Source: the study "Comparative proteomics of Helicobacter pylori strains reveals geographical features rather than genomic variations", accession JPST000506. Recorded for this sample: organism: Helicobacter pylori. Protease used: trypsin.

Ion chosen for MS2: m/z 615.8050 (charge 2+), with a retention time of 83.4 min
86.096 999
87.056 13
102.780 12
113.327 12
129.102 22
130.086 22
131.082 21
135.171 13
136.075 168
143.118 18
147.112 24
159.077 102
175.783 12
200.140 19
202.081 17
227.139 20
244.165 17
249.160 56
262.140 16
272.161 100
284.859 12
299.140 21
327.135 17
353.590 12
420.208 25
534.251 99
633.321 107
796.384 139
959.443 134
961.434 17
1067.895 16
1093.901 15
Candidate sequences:
1) TGIYYVNSADK [very strong]
Chemical formula: C55H83N13O19
Calculated mass: 1229.5928 Da
Mass error: +2.1 ppm
Matched intensity: 90%
Bond coverage: 8 of 10
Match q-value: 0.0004
Protein's organism: Helicobacter pylori
Neutral mass: 1229.595 Da
Order not fixed by the main ion series: T1-G2, S8-A9
Fragment ions:
86.096 999 imm. L/I
87.056 13 imm. N
102.780 12 none
113.327 12 none
129.102 22 y1-H2O+
130.086 22 y1-NH3+
131.082 21 a2+
135.171 13 none
136.075 168 imm. Y
143.118 18 none
147.112 24 y1+
159.077 102 b2+
175.783 12 none
200.140 19 none
202.081 17 NS internal
227.139 20 none
244.165 17 a3+
249.160 56 none
262.140 16 y2+
272.161 100 b3+
284.859 12 none
299.140 21 YY-CO internal
327.135 17 YY internal
353.590 12 none
420.208 25 y4+
534.251 99 y5+
633.321 107 y6+
796.384 139 y7+
959.443 134 y8+
961.434 17 none
1067.895 16 none
1093.901 15 none